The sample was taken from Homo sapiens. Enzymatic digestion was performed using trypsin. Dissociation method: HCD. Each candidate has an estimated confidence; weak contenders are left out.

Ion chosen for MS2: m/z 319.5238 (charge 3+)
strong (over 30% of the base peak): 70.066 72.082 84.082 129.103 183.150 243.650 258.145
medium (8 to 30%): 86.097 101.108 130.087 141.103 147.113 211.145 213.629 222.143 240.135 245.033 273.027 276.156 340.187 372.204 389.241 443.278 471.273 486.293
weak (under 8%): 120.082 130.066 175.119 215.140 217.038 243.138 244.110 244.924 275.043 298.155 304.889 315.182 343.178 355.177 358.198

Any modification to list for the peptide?
No, none.

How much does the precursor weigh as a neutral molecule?
From (m/z − 1.00728) × 3 we get 955.550 Da.

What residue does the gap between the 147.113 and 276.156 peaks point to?
Subtraction gives 129.043, which matches the residue mass of glutamate (E) (129.043).

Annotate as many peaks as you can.
- 70.066: immonium P
- 72.082: immonium V
- 84.082: immonium K-NH3
- 86.097: immonium L/I
- 101.108: a1
- 129.103: y1-H2O
- 130.087: y1-NH3
- 147.113: y1
- 183.150: int(PI-CO)
- 211.145: int(PI)
- 243.650: y4(2+)
- 244.110: int(WG)
- 258.145: y2-H2O
- 276.156: y2
- 298.155: b2-NH3
- 315.182: b2
- 340.187: int(PIE)
- 343.178: int(WGV)
- 355.177: b3-NH3
- 372.204: b3
- 389.241: y3
- 443.278: a4
- 471.273: b4
- 486.293: y4

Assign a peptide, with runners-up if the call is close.
KWGVPIEK (0.99)

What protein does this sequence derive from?
DNA topoisomerase 1 (TOP1, P11387), residues 735 to 742.